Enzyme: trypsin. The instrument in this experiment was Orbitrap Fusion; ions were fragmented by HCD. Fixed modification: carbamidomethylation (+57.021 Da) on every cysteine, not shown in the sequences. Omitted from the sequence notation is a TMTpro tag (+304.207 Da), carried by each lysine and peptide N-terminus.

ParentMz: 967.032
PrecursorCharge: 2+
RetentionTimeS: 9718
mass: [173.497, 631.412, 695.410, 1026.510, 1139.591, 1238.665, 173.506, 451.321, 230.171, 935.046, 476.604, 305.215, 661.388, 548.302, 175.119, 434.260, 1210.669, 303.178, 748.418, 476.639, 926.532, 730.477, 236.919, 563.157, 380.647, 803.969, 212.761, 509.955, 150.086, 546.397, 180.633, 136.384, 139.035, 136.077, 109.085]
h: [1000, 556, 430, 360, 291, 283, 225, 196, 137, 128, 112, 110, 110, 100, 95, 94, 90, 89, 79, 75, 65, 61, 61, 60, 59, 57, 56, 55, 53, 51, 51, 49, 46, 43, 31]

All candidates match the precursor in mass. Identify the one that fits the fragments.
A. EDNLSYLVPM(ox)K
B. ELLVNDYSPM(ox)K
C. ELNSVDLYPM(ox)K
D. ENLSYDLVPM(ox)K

D, i.e. ENLSYDLVPM(ox)K.

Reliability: very high
Explained peaks: immonium Y 136.077, cleaved tag 305.215, b1+ 434.260, y1+ 451.321, b2+ 548.302, y3-CH4SO+ 631.412, b3+ 661.388, y3+ 695.410, y4-CH4SO+ 730.477, b4+ 748.418, b6+ 1026.510, b7+ 1139.591, a8+ 1210.669, b8+ 1238.665